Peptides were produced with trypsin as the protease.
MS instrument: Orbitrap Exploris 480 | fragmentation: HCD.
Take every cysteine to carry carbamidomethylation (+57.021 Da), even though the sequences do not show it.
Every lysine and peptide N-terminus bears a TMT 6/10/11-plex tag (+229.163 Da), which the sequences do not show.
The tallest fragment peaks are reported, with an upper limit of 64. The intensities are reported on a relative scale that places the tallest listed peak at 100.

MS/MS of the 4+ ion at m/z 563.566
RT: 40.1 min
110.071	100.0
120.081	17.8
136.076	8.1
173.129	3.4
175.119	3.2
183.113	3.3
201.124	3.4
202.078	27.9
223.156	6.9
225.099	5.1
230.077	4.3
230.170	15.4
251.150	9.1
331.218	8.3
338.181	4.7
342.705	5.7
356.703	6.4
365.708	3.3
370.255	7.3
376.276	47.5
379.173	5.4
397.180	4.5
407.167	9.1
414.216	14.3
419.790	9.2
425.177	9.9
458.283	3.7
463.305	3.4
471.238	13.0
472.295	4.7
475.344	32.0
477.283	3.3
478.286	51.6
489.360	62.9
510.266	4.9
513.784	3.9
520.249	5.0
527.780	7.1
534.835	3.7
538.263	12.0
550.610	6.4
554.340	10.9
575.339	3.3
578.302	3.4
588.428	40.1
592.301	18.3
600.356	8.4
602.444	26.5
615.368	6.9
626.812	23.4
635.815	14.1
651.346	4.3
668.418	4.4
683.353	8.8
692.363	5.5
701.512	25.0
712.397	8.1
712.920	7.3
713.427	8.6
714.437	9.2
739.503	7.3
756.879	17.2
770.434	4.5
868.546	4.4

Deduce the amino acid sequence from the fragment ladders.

With a charge of 4+, the precursor at m/z 563.566 amounts to 2250.235 Da as a neutral molecule.

y-ion series, C-terminus onward, starting at 19.018 (water plus a proton):
y1 376.276: +357.258 = K(+229.16)
y2 489.360: +113.084 = L/I
y3 602.444: +113.084 = L/I
y4 739.503: +137.059 = H
y5 868.546: +129.043 = E
Interval from the last y ion to the full peptide (MH+): 1382.70 = unidentified residues

b series (read from the N-terminus; start 1.007, a proton):
b1 331.218: +330.211 = T with the terminal +229.16
b2 478.286: +147.068 = F
b3 575.339: +97.053 = P
b4 712.397: +137.058 = H

b 712.397 plus y 868.546 differs from the neutral mass plus two protons by 671.31 = unidentified residues

That gives TFPH<gap 671.31>EHLLK; these steps do not settle the rest. Read L as L or I.

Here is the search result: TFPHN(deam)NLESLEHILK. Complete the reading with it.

The gap of 671.31 is N(deam)NLESL, calculated 671.313.
Its calculated mass is 2250.241 Da, and the precursor gives 2250.235.

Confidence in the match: fairly high
Fragment ions: 376.276 -> y1 +K, 489.360 -> y2 +L, 602.444 -> y3 +I, 739.503 -> y4 +H, 370.255 -> y4^2, 868.546 -> y5 +E, 534.835 -> y7^2 +SL, 712.920 -> y10^2 +NLE, 770.434 -> y11^2 +N(deam), 331.218 -> b1 +T, 478.286 -> b2 +F, 575.339 -> b3 +P, 712.397 -> b4 +H, 356.703 -> b4^2, 414.216 -> b5^2 +N(deam), 471.238 -> b6^2 +N, 527.780 -> b7^2 +L, 592.301 -> b8^2 +E, 635.815 -> b9^2 +S, 692.363 -> b10^2 +L, 756.879 -> b11^2 +E, 550.610 -> b12^3 +H, 626.812 -> b9-18^2, 683.353 -> b10-18^2, 173.129 -> int SL-28, 183.113 -> int SL-18, 201.124 -> int SL, 223.156 -> int HI-28, 230.077 -> int N(deam)N, 251.150 -> int HI, 110.071 -> immonium H, 120.081 -> immonium F, 230.170 -> cleaved tag, 713.427 -> y10^2 iso1